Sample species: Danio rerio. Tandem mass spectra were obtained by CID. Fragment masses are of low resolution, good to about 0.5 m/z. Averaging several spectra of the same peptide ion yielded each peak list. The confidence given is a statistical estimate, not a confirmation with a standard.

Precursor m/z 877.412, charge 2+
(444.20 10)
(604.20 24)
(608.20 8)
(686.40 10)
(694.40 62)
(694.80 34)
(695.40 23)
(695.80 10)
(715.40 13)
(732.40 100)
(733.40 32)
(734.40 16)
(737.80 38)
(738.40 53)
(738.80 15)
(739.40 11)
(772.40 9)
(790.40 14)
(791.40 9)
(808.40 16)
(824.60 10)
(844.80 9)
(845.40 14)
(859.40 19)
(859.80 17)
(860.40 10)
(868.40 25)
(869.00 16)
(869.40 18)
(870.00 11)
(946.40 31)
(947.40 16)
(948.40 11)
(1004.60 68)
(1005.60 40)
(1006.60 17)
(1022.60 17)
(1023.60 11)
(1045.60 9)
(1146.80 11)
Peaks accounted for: y4 at 444.20, y5 at 604.20, b7 at 608.20, y13^2+ at 694.40, y6 at 732.40, y6 isotope at 733.40, y14^2+ at 737.80, b9-H2O at 790.40, b9 at 808.40, y7 at 845.40, precursor-H2O^2+ at 868.40, y8 at 946.40, y8 isotope at 947.40, b11-H2O at 1004.60, b11-H2O isotope at 1005.60, b11 at 1022.60, b11 isotope at 1023.60, y9 at 1045.60, y10 at 1146.80
Proposed sequence: Q(-17.03)PASPGSTVTIQC(+57.02)GPDR, 0.99
Modified residues: cyclisation to pyroglutamate on Q1 and carbamidomethylation on C13
Share of listed intensity explained: 62%
Order not shown by the fragments: Q1-A3, P5-S7, G14-R17